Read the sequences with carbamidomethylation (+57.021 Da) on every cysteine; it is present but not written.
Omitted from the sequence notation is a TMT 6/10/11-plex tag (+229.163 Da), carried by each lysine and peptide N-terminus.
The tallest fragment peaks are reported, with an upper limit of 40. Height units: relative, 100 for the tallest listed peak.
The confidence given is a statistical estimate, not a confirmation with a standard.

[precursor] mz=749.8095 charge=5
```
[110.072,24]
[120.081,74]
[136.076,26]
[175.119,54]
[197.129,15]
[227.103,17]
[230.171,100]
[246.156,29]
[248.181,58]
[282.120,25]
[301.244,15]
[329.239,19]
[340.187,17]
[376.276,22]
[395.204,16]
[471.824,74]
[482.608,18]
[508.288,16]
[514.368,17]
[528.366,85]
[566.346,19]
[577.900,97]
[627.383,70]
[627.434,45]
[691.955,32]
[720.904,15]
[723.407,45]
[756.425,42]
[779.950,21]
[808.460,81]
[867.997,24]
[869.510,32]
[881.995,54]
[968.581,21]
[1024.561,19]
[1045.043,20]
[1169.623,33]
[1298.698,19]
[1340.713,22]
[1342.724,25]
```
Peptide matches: {"LVLARPHDQEGIGFVGEVNSVNSEVIEPLLER": "very likely"}
PTMs: only the fixed ones | Monoisotopic mass: 3744.0049 Da | Mass error: +1.7 ppm | Share of listed intensity explained: 50% | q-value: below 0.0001 | Species: Synechococcus elongatus | Neutral mass: 3744.011 Da | Order taken from the database: L1-D8, Q9-G11, V15-E17, V18-V21, N22-E24, P28-E31
Peak identities:
ion	m/z
cleaved tag	230.171
b13^2	808.460
imm. F	120.081
y5	627.383
y1	175.119
b14^2	881.995
b11^2	723.407
y6	756.425
y7	869.510
imm. H	110.072
y8	968.581
b12^2	779.950
y11	1298.698
b17^2	1024.561
b8^2	566.346
b11^3	482.608
internal-IEP	340.187
internal-EP	227.103

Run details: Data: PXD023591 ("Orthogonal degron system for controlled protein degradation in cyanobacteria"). Species of origin: Synechococcus elongatus PCC 7942 = FACHB-805. Conditions of this sample: strain: PCC 7942; method: TMT labelling, nanoLC-MS/MS Q Exactive HF-X, HCD DDA; mixed conditions: uninduced, 2 h induced, 4 h induced degron system (3 replicates each). Proteins were proteolysed with trypsin.